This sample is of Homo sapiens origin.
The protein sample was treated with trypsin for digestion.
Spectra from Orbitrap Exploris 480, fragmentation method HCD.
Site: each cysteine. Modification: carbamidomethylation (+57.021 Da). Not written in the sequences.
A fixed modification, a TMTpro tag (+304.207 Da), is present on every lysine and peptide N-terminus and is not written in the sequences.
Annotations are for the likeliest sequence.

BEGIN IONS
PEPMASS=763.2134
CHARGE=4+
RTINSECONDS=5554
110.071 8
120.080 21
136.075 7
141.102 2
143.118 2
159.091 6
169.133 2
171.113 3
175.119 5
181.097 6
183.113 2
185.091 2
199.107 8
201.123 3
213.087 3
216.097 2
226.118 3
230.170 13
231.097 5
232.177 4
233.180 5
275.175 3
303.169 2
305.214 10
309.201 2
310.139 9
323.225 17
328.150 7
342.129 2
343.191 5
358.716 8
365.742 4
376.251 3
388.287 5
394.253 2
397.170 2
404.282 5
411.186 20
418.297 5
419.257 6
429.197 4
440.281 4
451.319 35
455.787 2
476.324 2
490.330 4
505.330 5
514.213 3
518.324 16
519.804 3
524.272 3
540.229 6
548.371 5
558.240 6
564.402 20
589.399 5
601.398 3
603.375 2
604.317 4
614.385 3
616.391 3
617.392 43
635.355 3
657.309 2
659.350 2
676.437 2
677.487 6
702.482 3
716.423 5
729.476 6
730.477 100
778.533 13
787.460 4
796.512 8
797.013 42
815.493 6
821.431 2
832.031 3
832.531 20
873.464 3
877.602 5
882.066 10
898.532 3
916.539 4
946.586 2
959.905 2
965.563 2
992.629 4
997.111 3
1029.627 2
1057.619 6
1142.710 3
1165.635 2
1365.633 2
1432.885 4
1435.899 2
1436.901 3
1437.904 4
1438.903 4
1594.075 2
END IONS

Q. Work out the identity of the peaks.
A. 730.477 = b4, 617.392 = b3, 797.013 = y9 2+, 451.319 = y1, 832.531 = y10 2+, 564.402 = y2, 518.324 = b2, 778.533 = y4, 305.214 = intact tag, 882.066 = y11 2+, 310.139 = int PTE-H2O, 199.107 = int PT, 328.150 = int PTE, 419.257 = b1, 815.493 = int PAKDV, 558.240 = int PTETE, 181.097 = int PT-H2O, 1057.619 = b7, 677.487 = y3, 877.602 = y5, 716.423 = int PAKD, 231.097 = int TE, 589.399 = a3, 429.197 = int PTET, 490.330 = a2, 916.539 = int PAKDVT, 992.629 = y6, 702.482 = a4, 213.087 = int TE-H2O, 997.111 = y13 2+, 171.113 = int VA, 601.398 = int PAK, 201.123 = int VT, 143.118 = int VA-CO, 946.586 = y12 2+, 1029.627 = a7, 657.309 = int PTETEV, 183.113 = int VT-H2O

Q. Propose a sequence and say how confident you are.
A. NVVLPTETEVAPAKDVTLLK - 0.99